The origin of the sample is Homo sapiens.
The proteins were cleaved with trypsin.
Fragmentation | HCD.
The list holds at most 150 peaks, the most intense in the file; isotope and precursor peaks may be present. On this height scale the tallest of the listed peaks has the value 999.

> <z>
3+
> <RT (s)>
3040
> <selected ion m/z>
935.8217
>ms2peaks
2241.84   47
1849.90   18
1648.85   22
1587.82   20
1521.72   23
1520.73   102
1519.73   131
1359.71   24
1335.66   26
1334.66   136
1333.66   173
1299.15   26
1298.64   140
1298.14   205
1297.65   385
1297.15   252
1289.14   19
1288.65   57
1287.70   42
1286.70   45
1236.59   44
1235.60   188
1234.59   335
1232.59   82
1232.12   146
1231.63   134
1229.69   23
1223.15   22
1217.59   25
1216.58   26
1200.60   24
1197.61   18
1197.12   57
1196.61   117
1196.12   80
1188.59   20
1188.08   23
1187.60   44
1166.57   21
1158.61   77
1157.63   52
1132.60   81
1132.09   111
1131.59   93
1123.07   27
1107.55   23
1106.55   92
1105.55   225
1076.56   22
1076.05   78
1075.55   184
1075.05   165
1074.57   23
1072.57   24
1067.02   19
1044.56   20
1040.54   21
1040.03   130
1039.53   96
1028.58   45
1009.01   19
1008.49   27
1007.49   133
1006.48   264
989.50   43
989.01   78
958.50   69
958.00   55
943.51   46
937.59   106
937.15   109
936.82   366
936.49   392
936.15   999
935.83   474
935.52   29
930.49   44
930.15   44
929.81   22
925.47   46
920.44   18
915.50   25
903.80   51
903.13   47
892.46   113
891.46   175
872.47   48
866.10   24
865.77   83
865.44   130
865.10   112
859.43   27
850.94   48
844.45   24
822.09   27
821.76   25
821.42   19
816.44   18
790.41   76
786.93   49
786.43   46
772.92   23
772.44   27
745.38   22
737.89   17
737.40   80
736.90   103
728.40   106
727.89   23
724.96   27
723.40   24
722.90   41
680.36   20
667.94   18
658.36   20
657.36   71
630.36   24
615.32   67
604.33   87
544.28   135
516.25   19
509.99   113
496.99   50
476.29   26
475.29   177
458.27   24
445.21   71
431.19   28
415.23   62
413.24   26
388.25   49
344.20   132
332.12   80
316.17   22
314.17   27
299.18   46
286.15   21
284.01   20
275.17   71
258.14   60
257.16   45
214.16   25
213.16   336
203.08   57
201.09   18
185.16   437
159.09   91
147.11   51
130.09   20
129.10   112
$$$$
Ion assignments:
147.11,y(1)
275.17,y(2)
388.25,y(3)
475.29,y(4)
604.33,y(5)
790.41,y(6)
891.46,y(7)
1006.48,y(8)
1105.55,y(9)
1234.59,y(10)
1333.66,y(11)
1519.73,y(12)
989.01,y(16)++
1039.53,y(17)++
1075.05,y(18)++
1131.59,y(19)++
1196.12,y(20)++
1231.63,y(21)++
821.42,y(21)+++
1297.15,y(22)++
865.10,y(22)+++
213.16,b(2)
344.20,b(3)
415.23,b(4)
544.28,b(5)
657.36,b(6)
728.40,b(7)
1158.61,b(11)
1286.70,b(12)
736.90,b(13)++
786.43,b(14)++
850.94,b(15)++
958.00,b(17)++
129.10,y(1)-H2O
130.09,y(1)-NH3
257.16,y(2)-H2O
258.14,y(2)-NH3
458.27,y(4)-NH3
1216.58,y(10)-H2O
859.43,y(14)-NH3++
1123.07,y(19)-NH3++
1187.60,y(20)-NH3++
1288.65,y(22)-NH3++
727.89,b(13)-H2O++
1200.60,b(21)-H2O++
185.16,a(2)
929.81,precursor-H2O+++
930.15,precursor-NH3+++
201.09,int(AE)
203.08,int(MA)
286.15,int(WV)
314.17,int(AEL)
316.17,int(IMA)
332.12,int(MAE)
445.21,int(IMAE)
159.09,immonium W
214.16,b(2) isotope
476.29,y(4) isotope
658.36,b(6) isotope
737.40,b(13)++ isotope
737.89,b(13)++ 2nd isotope
786.93,b(14)++ isotope
821.76,y(21)+++ isotope
822.09,y(21)+++ 2nd isotope
865.44,y(22)+++ isotope
865.77,y(22)+++ 2nd isotope
892.46,y(7) isotope
930.49,precursor-NH3+++ isotope
958.50,b(17)++ isotope
989.50,y(16)++ isotope
1007.49,y(8) isotope
1008.49,y(8) 2nd isotope
1075.55,y(18)++ isotope
1076.05,y(18)++ 2nd isotope
1076.56,y(18)++ 3rd isotope
1106.55,y(9) isotope
1107.55,y(9) 2nd isotope
1132.09,y(19)++ isotope
1132.60,y(19)++ 2nd isotope
1217.59,y(10)-H2O isotope
1235.60,y(10) isotope
1287.70,b(12) isotope
1289.14,y(22)-NH3++ isotope
1297.65,y(22)++ isotope
1298.14,y(22)++ 2nd isotope
1298.64,y(22)++ 3rd isotope
1334.66,y(11) isotope
1335.66,y(11) 2nd isotope
1520.73,y(12) isotope
Peptide: VIMAELATKNSKWVEVDTWESLQK
Confidence: confident, 99%
Not ruled out: -
Calculated monoisotopic mass: 2804.4419 Da
Mass error: +0.5 ppm
From protein: Nicotinamide/nicotinic acid mononucleotide adenylyltransferase 1 (NMNAT1, Q9HAN9)
Position in protein: 67-90
Organism: Homo sapiens
Precursor neutral mass: 2804.443 Da
Stretches of unproven order: V1-I2, K9-S11